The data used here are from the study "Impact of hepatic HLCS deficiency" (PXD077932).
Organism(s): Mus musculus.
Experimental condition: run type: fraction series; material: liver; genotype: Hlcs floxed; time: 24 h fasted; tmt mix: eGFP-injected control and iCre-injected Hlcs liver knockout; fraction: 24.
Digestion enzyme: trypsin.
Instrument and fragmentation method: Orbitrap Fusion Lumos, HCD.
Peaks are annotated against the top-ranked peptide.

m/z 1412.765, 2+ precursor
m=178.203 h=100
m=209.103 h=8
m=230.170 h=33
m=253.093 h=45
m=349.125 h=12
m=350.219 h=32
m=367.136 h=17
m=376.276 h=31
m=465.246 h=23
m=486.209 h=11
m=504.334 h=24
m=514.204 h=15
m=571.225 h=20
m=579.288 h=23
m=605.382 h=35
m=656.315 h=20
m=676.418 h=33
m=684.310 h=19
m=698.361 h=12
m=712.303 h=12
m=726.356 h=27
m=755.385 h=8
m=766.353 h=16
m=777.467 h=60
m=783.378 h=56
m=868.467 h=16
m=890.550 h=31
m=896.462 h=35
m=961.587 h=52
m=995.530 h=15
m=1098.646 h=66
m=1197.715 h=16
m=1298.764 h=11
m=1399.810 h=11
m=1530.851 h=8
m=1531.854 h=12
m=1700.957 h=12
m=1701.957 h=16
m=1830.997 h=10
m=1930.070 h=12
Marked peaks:
209.103,HA internal
230.170,intact tag
253.093,HD internal
350.219,b(3)+
367.136,HDN internal
376.276,y(1)+
465.246,b(4)+
504.334,y(2)+
514.204,HDNF internal
579.288,b(5)+
605.382,y(3)+
676.418,y(4)+
698.361,a(6)+
726.356,b(6)+
755.385,a(7)+
766.353,b(7)-NH3+
777.467,y(5)+
783.378,b(7)+
868.467,a(8)+
890.550,y(6)+
896.462,b(8)+
961.587,y(7)+
995.530,b(9)+
1098.646,y(8)+
1197.715,y(9)+
1298.764,y(10)+
1399.810,y(11)+
1530.851,y(12)+
1531.854,y(12)+ isotope
1700.957,y(14)+
1701.957,y(14)+ isotope
Leading candidate: VIHDNFGIVEGLMTTVHAITATQK(tmt)
How sure: very strong, 99%
Modified residues: a TMT 6/10/11-plex tag on K24; Formula: C123[13C]4H207N32[15N]O37S